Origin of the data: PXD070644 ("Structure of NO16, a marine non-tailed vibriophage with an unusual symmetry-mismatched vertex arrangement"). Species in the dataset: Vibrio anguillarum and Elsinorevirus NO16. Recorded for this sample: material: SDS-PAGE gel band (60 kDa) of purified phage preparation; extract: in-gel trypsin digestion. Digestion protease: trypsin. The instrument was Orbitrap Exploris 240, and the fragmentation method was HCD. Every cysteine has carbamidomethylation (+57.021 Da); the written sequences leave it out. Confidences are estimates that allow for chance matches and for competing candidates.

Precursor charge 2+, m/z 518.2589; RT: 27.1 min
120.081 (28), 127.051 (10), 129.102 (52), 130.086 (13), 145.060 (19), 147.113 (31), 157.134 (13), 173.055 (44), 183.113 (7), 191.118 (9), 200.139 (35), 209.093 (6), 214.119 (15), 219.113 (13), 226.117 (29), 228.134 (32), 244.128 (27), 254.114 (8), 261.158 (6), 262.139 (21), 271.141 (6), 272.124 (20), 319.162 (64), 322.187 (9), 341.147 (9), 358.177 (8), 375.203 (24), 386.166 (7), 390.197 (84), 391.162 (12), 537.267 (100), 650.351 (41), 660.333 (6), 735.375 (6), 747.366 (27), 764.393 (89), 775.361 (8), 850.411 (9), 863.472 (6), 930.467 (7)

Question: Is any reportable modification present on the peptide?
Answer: No.

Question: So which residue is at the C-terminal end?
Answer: Lysine, symbol K.

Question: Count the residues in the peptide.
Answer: 10 residues long.

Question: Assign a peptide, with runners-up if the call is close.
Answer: DGVNLFAGDK
Conf.: 99%

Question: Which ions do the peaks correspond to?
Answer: 147.11 (y(1)); 262.14 (y(2)); 319.16 (y(3)); 390.20 (y(4)); 537.27 (y(5)); 650.35 (y(6)); 764.39 (y(7)); 173.06 (b(2)); 272.12 (b(3)); 386.17 (b(4)); 129.10 (y(1)-H2O); 130.09 (y(1)-NH3); 747.37 (y(7)-NH3); 254.11 (b(3)-H2O); 145.06 (a(2)); 244.13 (a(3)); 191.12 (internal-FA-CO); 200.14 (internal-NL-CO); 214.12 (internal-VN); 219.11 (internal-FA); 228.13 (internal-NL); 261.16 (internal-LF); 271.14 (internal-GVN); 375.20 (internal-NLF); 391.16 (internal-FAGD); 120.08 (imm(F))

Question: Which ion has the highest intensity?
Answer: Ion y(5) is the peak at m/z 537.267: the last 5 residues (FAGDK), charge 1+.

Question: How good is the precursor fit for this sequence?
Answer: The calculated m/z comes out at 518.2589, for an error of 0.0 ppm.

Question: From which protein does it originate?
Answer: Glutamine synthetase (EAY07_11775, A0AAW4AY73, Vibrio anguillarum), residues 278 to 287 (other genes whose proteins hold it: 1).